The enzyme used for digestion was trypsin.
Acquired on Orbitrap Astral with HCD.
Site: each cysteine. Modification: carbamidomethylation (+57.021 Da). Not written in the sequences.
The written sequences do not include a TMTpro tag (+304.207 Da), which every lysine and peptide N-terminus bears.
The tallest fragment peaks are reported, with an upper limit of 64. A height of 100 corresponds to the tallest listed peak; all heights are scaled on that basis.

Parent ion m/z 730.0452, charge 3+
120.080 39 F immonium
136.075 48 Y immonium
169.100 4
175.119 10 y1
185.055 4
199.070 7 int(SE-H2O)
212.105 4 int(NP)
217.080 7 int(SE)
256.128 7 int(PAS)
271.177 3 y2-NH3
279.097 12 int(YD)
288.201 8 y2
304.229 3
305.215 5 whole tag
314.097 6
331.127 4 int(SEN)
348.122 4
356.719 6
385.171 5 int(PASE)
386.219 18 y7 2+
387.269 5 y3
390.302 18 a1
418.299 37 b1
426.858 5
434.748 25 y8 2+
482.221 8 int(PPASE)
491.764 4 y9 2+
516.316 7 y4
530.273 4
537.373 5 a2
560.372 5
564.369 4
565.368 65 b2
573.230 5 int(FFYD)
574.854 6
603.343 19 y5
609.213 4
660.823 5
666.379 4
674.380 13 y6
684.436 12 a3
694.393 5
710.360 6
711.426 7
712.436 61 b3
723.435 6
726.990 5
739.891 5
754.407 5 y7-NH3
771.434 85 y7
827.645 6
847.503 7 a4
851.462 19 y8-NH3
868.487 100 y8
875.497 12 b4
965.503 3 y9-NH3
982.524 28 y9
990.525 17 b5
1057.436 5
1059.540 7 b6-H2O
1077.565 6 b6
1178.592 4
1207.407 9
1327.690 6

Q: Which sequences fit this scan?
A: IFFYDSENPPASEVLR
Chance of being right: 0.99

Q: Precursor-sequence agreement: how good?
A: Calculation gives m/z 730.0464, hence an error of -1.6 ppm.